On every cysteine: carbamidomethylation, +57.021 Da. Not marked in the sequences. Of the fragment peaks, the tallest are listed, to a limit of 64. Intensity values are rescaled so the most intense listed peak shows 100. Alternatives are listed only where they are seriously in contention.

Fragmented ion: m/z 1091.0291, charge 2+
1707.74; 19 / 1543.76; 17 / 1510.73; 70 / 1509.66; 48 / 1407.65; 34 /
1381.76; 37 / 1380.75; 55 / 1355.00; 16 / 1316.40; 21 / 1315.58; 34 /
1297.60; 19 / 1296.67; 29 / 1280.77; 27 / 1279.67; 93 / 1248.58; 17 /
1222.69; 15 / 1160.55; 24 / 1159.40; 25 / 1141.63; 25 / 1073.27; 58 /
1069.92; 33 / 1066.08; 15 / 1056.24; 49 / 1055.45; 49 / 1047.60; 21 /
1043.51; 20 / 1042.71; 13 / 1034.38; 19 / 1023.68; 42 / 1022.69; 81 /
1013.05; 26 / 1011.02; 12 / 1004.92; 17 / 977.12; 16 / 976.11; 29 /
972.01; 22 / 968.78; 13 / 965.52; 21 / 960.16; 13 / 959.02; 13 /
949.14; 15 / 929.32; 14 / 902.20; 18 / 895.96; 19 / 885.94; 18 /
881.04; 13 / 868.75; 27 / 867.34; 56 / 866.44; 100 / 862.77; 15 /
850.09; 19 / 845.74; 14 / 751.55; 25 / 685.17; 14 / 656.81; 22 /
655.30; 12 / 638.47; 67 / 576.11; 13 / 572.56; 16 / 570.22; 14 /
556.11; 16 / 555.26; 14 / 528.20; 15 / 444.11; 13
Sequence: VNDDEVETGEAGVDIYNLTK
Assignment confidence: 99%
Modifications: none | Elemental formula: C92H145N23O38 | Precursor mass error: +14.5 ppm | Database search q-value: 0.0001
Peaks accounted for: b4 444.11 | b5-H2O 555.26 | b5-NH3 556.11 | y5 638.47 | b6-NH3 655.30 | y6 751.55 | y7 866.44 | y7 isotope 867.34 | b8 902.20 | y8 965.52 | y9 1022.69 | y9 isotope 1023.68 | b11 1159.40 | y11 1222.69 | y12 1279.67 | y12 isotope 1280.77 | b13 1315.58 | b13 isotope 1316.40 | y13 1380.75 | y13 isotope 1381.76 | y14 1509.66 | b15 1543.76

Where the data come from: Recorded for this sample: organism: Azotobacter chroococcum; strain: NCIMB 8003; material: cells. For digestion, trypsin was used. Measured on Orbitrap Fusion (CID). Expect fragment mass errors of up to 0.5 m/z.